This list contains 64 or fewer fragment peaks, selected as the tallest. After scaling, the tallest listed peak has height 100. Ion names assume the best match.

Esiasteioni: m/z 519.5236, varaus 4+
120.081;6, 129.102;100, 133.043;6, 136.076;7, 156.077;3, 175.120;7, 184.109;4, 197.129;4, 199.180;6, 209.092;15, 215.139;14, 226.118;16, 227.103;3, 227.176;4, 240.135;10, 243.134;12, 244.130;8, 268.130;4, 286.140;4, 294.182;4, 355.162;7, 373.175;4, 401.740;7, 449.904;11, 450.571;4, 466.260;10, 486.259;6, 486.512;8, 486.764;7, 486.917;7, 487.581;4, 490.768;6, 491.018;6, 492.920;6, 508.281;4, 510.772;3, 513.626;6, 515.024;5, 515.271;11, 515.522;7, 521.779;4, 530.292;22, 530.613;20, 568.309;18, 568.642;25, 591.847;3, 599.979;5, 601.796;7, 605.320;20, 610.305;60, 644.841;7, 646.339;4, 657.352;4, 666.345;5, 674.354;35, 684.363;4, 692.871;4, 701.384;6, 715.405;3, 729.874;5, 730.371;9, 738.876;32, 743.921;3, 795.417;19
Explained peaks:
| m/z | ion |
|---|---|
| 175.120 | y1 +R |
| 401.740 | y6++ |
| 466.260 | y7++ +E |
| 530.292 | y8++ +Q |
| 610.305 | y9++ +C[Carbamidomethyl] |
| 674.354 | y10++ +K |
| 449.904 | y10+++ |
| 738.876 | y11++ +E |
| 492.920 | y11+++ |
| 795.417 | y12++ +L |
| 530.613 | y12+++ |
| 568.309 | y13+++ +L |
| 490.768 | y15++++ +KE |
| 244.130 | b2 +DK |
| 373.175 | b3 +E |
| 486.259 | b4 +L |
| 521.779 | y8-NH3++ |
| 601.796 | y9-NH3++ |
| 729.874 | y11-H2O++ |
| 226.118 | b2-H2O |
| 227.103 | b2-NH3 |
| 355.162 | b3-H2O |
| 515.024 | parent-H2O++++ |
| 515.271 | parent-NH3++++ |
| 199.180 | int(LL-CO) |
| 215.139 | int(EL-CO) |
| 227.176 | int(LL) |
| 243.134 | int(EL) |
| 133.043 | immonium C(cam) |
| 491.018 | y15++++ isotope |
| 515.522 | parent-NH3++++ isotope |
| 568.642 | y13+++ isotope |
| 730.371 | y11-H2O++ isotope |
Likeliest peptide: DKELLEKC[Carbamidomethyl]QEC[Carbamidomethyl]VRVIR
Certainty: 99%
Modified residues: carbamidomethylation on C8 and carbamidomethylation on C11 | Molecular formula: C86H151N27O28S2 | Mass error: -0.5 ppm | Cleavages seen: 11 of 15 | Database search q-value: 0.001 | Species: Trichoplusia ni | Cleavage: one end was not made by the enzyme | Residues the ladder does not order: C11-I15

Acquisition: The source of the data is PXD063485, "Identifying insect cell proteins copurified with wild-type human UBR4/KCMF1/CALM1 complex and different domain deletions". organism=Trichoplusia ni. Recorded for this sample: strain: High Five cells; material: purified recombinant human UBR4/KCMF1/CALM1 complex with copurified insect proteins; extract: HisTrap affinity and size-exclusion purification. Digestion of the proteins employed Asp-N. Instrument used: Orbitrap Exploris 480. Fragmentation used: HCD.